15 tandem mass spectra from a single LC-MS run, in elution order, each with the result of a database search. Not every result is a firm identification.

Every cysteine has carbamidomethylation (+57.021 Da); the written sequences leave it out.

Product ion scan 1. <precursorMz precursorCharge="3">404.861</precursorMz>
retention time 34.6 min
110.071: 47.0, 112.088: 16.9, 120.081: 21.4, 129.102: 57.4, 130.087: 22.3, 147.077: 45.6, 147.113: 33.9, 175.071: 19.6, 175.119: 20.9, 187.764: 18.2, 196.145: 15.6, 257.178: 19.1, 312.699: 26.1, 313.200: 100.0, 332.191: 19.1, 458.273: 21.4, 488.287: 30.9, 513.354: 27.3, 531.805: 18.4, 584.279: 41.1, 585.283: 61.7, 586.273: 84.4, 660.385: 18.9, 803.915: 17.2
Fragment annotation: none
Suggested sequence: none found

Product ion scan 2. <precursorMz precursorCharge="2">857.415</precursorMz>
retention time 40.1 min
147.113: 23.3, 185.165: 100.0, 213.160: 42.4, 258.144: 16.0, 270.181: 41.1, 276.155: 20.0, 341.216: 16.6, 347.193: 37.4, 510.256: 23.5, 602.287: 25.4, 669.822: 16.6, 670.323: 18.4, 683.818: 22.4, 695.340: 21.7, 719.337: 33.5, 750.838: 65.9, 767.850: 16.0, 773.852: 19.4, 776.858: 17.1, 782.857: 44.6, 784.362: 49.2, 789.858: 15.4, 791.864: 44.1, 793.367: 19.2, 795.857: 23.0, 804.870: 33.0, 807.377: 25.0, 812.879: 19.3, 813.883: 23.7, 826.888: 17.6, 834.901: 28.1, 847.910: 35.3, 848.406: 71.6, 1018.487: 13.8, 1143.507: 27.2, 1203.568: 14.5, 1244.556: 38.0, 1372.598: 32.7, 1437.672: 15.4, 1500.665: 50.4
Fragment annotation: none
Suggested sequence: unidentified

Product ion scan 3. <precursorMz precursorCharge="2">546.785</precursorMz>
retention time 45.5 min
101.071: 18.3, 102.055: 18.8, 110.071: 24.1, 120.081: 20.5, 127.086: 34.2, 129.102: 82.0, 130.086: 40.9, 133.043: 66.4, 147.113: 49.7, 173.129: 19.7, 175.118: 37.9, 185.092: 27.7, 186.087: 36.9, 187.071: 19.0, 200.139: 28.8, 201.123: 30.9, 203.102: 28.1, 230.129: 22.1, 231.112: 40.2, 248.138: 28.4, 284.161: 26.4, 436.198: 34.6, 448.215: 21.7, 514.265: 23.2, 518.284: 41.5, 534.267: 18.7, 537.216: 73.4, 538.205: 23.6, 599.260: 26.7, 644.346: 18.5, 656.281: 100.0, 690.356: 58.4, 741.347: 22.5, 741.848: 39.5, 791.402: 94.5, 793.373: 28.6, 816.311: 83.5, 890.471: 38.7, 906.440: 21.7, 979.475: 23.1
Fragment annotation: 102.055 imm E; 129.102 y1-H2O; 130.086 y1-NH3; 147.113 y1; 173.129 a2; 201.123 b2; 284.161 b3-H2O; 690.356 y6; 791.402 y7; 979.475 y9
Suggested sequence: LSTTGSNERK, probable
Molecular formula: C43H77N15O18
Likely also present: QFCGYCTR [z=2] - 175.118 y1; 436.198 y3; 599.260 y4; 656.281 y5; 816.311 y6

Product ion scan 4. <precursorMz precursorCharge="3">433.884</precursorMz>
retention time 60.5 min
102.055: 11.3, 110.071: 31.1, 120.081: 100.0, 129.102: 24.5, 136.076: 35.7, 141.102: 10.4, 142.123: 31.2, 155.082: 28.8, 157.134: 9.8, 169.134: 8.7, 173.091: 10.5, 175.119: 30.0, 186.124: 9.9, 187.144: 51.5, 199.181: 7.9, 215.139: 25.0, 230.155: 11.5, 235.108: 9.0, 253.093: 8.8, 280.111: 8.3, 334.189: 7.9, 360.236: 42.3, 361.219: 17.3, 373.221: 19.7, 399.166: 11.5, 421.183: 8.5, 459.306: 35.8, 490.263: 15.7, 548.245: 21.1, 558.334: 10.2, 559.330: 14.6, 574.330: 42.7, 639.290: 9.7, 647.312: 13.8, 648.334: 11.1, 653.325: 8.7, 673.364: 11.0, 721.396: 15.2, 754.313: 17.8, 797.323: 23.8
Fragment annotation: 102.055 a1; 120.081 imm F; 136.076 imm Y; 175.119 y1; 361.219 y3; 490.263 y4; 548.245 b4; 647.312 b5; 653.325 y5
Suggested sequence: ERFDVYEVSR, probable
Molecular formula: C57H86N16O19
Likely also present: ITPAHDFNDFDVGKR [z=4] - 215.139 b2; 360.236 y3; 459.306 y4; 574.330 y5; 721.396 y6

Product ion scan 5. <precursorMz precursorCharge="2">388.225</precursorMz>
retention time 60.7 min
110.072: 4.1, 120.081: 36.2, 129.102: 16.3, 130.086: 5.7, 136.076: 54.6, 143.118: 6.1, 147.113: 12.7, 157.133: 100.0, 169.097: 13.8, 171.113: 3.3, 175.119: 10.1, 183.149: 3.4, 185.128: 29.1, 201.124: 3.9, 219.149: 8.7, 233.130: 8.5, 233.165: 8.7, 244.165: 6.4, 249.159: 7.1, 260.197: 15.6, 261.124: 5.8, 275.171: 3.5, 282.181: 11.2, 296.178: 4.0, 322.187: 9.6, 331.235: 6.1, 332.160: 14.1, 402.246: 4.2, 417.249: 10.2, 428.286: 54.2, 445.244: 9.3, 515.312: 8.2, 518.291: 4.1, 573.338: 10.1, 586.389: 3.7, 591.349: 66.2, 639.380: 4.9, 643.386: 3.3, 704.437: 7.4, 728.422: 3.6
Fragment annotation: none
Suggested sequence: no reliable match

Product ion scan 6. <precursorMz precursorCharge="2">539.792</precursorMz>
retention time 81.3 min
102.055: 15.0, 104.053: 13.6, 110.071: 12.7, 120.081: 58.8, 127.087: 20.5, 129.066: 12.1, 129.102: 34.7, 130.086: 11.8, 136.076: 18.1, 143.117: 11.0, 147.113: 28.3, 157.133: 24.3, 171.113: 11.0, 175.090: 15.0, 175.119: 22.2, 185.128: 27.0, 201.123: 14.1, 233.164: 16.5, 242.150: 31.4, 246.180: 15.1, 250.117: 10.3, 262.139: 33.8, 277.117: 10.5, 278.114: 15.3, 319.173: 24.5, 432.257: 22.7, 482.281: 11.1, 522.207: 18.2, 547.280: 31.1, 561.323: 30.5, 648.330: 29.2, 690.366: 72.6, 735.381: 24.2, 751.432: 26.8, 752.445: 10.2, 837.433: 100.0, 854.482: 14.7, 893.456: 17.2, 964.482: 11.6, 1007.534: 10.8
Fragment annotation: 102.055 imm E; 120.081 imm F; 129.066 b2; 129.102 y1-H2O; 130.086 y1-NH3; 147.113 y1; 242.150 b3; 246.180 y2; 561.323 y5; 690.366 y6; 837.433 y7; 1007.534 y9
Suggested sequence: AGLFESVEVK, probable
Molecular formula: C49H79N11O16

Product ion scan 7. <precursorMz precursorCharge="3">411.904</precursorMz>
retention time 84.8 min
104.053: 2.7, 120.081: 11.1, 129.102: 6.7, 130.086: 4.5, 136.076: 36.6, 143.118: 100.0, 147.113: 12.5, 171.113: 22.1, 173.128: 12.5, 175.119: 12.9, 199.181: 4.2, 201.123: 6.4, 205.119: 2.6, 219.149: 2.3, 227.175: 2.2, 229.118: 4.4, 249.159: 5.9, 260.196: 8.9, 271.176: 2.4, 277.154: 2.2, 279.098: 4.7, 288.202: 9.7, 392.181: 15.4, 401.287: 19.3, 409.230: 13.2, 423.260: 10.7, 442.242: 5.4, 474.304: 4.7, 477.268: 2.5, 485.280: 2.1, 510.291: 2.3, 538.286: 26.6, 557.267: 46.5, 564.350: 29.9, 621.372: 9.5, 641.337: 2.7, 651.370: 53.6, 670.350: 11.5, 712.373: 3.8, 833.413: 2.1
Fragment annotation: 136.076 imm Y; 175.119 y1; 271.176 y2-NH3; 288.202 y2; 392.181 int(DIY); 401.287 y3; 442.242 b4; 557.267 b5; 564.350 y4; 670.350 b6; 833.413 b7
Suggested sequence: RGIDDIYLLR, secure
Molecular formula: C55H92N16O16

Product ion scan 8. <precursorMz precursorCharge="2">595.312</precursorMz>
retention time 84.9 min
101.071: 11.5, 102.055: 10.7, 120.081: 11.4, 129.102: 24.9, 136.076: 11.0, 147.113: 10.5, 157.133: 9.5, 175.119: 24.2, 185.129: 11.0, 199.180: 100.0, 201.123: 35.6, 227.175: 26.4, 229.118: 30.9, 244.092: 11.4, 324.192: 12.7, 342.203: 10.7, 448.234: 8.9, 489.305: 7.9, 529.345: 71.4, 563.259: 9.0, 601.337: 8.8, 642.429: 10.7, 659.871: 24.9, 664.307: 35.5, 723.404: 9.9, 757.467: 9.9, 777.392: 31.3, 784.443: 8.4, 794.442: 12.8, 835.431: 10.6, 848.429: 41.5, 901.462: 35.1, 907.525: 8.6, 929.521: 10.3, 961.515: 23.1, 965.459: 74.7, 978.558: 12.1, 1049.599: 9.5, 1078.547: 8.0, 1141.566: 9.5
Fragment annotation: 102.055 a1; 175.119 y1; 201.123 a2; 229.118 b2; 324.192 b3-H2O; 342.203 b3; 448.234 y4; 563.259 y5; 664.307 y6; 777.392 y7; 848.429 y8; 961.515 y9
Suggested sequence: EVIALTDMAAR, probable
Molecular formula: C50H88N14O17S

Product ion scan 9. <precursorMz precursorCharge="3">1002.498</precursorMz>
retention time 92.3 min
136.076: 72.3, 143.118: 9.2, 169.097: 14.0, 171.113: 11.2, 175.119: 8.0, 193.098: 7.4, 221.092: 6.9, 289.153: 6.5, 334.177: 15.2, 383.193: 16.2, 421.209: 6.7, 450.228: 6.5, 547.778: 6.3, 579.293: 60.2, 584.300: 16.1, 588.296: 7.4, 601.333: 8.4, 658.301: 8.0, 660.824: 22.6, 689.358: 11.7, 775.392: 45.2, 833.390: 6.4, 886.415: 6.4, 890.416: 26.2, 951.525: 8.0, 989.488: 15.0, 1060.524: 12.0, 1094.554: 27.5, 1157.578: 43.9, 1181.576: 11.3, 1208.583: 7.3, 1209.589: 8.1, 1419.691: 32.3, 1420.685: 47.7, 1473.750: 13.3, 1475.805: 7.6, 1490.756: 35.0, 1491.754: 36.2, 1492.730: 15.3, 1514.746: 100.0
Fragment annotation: none
Suggested sequence: no confident match

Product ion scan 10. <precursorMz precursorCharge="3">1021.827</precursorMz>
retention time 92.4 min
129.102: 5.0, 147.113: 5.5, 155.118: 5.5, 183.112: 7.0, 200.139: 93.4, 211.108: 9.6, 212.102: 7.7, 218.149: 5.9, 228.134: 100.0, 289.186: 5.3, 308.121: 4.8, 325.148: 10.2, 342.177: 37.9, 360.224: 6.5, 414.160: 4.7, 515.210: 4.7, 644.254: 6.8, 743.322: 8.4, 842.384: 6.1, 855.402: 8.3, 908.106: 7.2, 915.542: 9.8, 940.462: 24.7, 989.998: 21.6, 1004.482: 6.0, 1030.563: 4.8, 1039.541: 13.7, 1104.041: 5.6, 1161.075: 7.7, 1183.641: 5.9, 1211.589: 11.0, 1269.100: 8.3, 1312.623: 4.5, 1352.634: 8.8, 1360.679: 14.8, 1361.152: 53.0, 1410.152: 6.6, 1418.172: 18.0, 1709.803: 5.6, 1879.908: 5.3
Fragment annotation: 129.102 y1-H2O; 147.113 y1; 200.139 a2; 211.108 b2-NH3; 212.102 int(NP); 218.149 y2; 228.134 b2; 289.186 y3; 325.148 b3-NH3; 342.177 b3; 360.224 y4; 414.160 int(NPSD); 515.210 int(PSDTN); 644.254 int(PSDTNE); 855.402 y17 2+; 915.542 y9; 940.462 y19 2+; 989.998 y20 2+; 1030.563 y10; 1039.541 y21 2+; 1104.041 y22 2+; 1161.075 y23 2+; 1211.589 y24 2+; 1269.100 y25 2+; 1312.623 y26 2+; 1352.634 y27-NH3 2+; 1360.679 y14; 1361.152 y27 2+; 1418.172 y28 2+; 1709.803 y17; 1879.908 y19
Suggested sequence: NINPSDTNEVVGLYADGSADDTRNAIAAAK selected as M+1, probable
Molecular formula: C127H204N38O50

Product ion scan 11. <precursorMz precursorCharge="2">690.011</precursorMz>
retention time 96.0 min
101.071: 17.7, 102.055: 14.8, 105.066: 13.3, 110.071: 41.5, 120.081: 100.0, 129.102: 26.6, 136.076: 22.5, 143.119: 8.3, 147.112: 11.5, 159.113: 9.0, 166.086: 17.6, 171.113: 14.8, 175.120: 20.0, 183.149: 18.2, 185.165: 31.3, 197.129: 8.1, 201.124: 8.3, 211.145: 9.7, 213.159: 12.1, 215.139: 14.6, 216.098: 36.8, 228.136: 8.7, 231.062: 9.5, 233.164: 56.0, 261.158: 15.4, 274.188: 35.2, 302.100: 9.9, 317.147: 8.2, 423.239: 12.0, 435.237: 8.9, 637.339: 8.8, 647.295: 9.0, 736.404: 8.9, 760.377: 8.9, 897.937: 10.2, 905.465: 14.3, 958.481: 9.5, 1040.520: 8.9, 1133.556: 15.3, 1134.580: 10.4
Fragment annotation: none
Suggested sequence: unassigned

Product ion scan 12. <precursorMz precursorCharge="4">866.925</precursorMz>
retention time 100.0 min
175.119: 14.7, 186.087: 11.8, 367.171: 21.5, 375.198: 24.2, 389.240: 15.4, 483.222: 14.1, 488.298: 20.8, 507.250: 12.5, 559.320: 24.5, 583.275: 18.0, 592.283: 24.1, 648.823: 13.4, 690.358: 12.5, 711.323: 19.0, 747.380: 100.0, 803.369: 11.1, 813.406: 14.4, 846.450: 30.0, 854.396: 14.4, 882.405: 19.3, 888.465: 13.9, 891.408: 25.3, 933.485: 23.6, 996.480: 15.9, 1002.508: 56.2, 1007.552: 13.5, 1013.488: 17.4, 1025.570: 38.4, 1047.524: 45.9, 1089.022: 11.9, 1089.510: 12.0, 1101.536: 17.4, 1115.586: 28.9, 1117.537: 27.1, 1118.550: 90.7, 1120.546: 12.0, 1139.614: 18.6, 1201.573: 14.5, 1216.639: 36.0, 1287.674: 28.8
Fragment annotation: 175.119 y1; 186.087 int(GQ); 367.171 b4; 375.198 y3; 559.320 y5; 690.358 y6; 711.323 b14 2+; 747.380 y7; 803.369 b16-H2O 2+; 846.450 y8; 882.405 b18-H2O 2+; 891.408 b18 2+; 933.485 y9; 996.480 b20 2+; 1047.524 y10; 1089.022 b22 2+; 1101.536 y11-NH3
Suggested sequence: TAGHPEYGHATGIETTTGPLGQGIANSVGMAIAER, probable
Molecular formula: C147H234N44O51S
Likely also present: ADVGDKVQAESTLATLNDDAVVLEK [z=3] - 389.240 y3; 813.406 b8; 888.465 y8; 1002.508 y9; 1013.488 b10; 1115.586 y10; 1201.573 b12; 1216.639 y11; 1287.674 y12

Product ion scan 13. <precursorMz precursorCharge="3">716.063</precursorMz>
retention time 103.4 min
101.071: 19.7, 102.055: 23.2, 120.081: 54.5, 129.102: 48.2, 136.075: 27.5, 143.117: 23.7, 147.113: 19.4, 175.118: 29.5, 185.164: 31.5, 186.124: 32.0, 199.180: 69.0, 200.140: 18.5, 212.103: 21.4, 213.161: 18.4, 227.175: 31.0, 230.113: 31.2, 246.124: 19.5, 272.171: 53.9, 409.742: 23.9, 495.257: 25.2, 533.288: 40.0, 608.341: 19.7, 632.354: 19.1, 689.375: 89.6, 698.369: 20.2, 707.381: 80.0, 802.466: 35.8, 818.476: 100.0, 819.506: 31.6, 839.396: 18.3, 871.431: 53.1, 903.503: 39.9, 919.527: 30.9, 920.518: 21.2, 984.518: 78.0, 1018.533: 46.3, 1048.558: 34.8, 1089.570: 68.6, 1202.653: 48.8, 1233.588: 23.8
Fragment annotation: none
Suggested sequence: no reliable match
Several fragments fit a peptide of similar m/z: QTIADTLGVGGIMR [z=2] - 175.118 y1; 230.113 b2; 533.288 y5; 632.354 y6; 689.375 y7; 903.503 y9; 1018.533 y10; 1089.570 y11; 1202.653 y12

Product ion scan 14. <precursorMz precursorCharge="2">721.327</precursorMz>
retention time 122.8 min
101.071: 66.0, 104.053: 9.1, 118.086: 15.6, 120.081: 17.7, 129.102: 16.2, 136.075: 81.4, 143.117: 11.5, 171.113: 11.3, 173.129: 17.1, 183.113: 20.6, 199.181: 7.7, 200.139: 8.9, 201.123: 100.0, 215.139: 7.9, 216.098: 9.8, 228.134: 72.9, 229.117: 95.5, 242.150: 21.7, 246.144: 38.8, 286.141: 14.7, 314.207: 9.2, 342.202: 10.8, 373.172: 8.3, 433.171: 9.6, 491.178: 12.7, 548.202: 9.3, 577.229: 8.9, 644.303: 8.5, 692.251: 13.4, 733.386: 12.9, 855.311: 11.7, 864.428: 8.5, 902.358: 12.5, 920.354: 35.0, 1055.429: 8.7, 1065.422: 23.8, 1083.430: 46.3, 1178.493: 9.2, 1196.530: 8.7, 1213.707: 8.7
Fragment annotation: none
Suggested sequence: not identified

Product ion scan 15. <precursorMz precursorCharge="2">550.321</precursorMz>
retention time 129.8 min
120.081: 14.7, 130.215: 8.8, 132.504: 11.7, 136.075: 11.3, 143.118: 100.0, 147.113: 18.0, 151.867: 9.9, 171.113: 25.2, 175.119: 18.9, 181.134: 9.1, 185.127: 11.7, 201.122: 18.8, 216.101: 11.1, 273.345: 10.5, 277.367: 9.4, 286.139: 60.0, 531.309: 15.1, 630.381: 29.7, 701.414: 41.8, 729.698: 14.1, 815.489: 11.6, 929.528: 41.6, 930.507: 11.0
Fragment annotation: none
Suggested sequence: unassigned

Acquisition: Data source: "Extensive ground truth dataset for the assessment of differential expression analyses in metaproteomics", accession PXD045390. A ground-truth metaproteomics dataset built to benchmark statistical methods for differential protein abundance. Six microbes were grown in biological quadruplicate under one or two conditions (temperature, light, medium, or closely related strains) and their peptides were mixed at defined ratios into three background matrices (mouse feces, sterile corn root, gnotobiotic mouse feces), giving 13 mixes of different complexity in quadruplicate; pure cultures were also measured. Digest: trypsin. Instrument: Orbitrap Exploris 480; fragmentation: HCD.